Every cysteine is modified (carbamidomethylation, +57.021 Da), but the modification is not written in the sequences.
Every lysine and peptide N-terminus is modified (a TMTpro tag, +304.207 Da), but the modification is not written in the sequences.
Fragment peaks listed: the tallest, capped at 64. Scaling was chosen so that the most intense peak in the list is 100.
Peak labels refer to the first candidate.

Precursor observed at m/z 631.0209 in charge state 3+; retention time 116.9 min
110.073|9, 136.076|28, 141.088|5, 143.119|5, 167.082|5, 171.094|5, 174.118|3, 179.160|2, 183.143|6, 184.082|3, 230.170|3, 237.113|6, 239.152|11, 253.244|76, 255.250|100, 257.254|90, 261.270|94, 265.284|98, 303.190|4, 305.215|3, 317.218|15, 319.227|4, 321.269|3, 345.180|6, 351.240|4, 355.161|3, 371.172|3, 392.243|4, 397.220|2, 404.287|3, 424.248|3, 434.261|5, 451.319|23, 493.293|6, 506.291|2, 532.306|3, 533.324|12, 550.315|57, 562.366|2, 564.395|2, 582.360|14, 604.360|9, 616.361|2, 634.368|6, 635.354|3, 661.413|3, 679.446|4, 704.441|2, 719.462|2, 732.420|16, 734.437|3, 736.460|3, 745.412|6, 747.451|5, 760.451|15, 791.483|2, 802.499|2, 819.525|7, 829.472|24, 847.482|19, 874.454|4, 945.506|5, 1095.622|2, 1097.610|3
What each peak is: {"y1 +K": 451.32, "y2 +M": 582.36, "y5 +AEY": 945.51, "b1 +S": 392.24, "b2 +T": 493.29, "b3 +G": 550.32, "b5 +PI": 760.45, "b6 +S": 847.48, "b3-H2O": 532.31, "b6-H2O": 829.47, "Imm-Y": 136.08, "whole tag": 305.22}
Interpretation: STGPISVAEYMK
Chance of being right: 99%
Modifications: only the fixed ones
Precursor error: -0.5 ppm
Intensity explained: 23%
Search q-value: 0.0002
From protein: Protein arginine methyltransferase NDUFAF7 (Ndufaf7, A0A9J7GFV5)
Residues: 72-83
Species: Cricetulus griseus
Stretches of unproven order: P4-I5, A8-Y10

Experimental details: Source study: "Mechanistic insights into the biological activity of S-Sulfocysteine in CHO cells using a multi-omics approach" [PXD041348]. The sample analysed here came from Cricetulus griseus. Conditions of this sample: run type: fraction series; strain: CHO-K1 GS; material: cells; extract: tryptic peptides, high pH reversed-phase fraction; fraction: fraction 3. Protease: trypsin. The data come from timsTOF Pro.